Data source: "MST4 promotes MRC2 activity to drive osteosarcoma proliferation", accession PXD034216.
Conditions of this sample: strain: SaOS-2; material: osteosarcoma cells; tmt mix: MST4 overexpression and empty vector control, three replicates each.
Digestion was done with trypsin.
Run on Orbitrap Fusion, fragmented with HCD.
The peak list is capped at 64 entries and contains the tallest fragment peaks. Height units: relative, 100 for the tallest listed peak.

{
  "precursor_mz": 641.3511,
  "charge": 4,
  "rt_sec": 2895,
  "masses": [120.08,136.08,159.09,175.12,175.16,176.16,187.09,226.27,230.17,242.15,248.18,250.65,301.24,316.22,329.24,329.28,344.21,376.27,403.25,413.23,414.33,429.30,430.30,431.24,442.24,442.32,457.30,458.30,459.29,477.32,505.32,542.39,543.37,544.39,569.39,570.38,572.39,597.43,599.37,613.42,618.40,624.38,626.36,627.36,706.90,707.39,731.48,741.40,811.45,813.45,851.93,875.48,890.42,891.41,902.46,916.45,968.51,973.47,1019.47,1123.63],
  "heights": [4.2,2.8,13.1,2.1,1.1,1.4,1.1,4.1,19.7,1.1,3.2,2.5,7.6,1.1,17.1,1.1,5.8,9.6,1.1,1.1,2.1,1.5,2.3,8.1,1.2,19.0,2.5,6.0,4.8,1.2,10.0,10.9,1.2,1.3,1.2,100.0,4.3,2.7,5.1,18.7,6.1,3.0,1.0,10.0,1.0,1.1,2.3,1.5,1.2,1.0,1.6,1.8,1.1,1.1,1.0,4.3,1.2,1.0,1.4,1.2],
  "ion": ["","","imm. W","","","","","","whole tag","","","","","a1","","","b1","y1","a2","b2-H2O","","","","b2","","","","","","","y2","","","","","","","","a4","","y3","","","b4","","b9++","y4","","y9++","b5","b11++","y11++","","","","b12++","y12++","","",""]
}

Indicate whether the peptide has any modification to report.
Affirmative: a TMT 6/10/11-plex tag on the N-terminus, a TMT 6/10/11-plex tag on K9, carbamidomethylation on C10 and a TMT 6/10/11-plex tag on K16.

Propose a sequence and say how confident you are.
[TMT6plex]-NSPVWGADK[TMT6plex]C[Carbamidomethyl]EELLEK[TMT6plex] (secure)

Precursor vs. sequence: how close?
The computed m/z is 641.3515; the error is therefore -0.6 ppm.

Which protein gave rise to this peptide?
Core histone macro-H2A.1 (MACROH2A1, O75367), residues 274 to 289.

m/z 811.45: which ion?
m/z 811.45 is labelled y9++, which refers to the last 9 residues (DKCEELLEK), charge 2+.